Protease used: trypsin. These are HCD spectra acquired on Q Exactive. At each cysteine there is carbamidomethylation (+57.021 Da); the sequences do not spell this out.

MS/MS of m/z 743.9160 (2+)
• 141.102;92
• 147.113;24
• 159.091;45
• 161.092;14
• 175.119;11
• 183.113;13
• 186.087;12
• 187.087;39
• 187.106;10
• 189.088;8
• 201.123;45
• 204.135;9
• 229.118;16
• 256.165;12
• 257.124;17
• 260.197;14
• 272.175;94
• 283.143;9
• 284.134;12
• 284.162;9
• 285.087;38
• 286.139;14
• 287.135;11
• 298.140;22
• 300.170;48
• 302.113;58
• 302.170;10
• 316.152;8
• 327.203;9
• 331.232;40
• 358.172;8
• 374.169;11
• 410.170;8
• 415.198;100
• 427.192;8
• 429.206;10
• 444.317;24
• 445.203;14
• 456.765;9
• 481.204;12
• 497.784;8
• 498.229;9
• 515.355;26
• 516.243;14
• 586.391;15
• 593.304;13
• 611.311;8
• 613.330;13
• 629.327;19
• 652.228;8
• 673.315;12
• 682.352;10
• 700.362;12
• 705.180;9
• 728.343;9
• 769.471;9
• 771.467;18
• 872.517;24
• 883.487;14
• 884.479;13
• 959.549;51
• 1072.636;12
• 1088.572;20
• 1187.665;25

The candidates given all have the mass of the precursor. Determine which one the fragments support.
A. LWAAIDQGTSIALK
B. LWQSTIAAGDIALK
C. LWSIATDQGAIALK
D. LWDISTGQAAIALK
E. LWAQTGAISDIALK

It's D: LWDISTGQAAIALK. Matched b and y ions per candidate: 6 for A, 6 for B, 7 for C, 13 for D and 6 for E.

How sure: 0.99
Assignments:
| m/z | ion |
|---|---|
| 147.113 | y1 |
| 260.197 | y2 |
| 331.232 | y3 |
| 444.317 | y4 |
| 515.355 | y5 |
| 586.391 | y6 |
| 771.467 | y8 |
| 872.517 | y9 |
| 959.549 | y10 |
| 1072.636 | y11 |
| 1187.665 | y12 |
| 300.170 | b2 |
| 415.198 | b3 |
| 272.175 | a2 |
| 161.092 | int ST-28 |
| 183.113 | int IS-18 |
| 186.087 | int GQ |
| 189.088 | int ST |
| 201.123 | int IS |
| 229.118 | int DI |
| 256.165 | int AAI |
| 257.124 | int GQA |
| 284.162 | int IST-18 |
| 287.135 | int TGQ |
| 298.140 | int DIS-18 |
| 302.113 | int WD |
| 302.170 | int IST |
| 316.152 | int DIS |
| 327.203 | int AAIA |
| 358.172 | int TGQA |
| 374.169 | int STGQ |
| 159.091 | imm. W |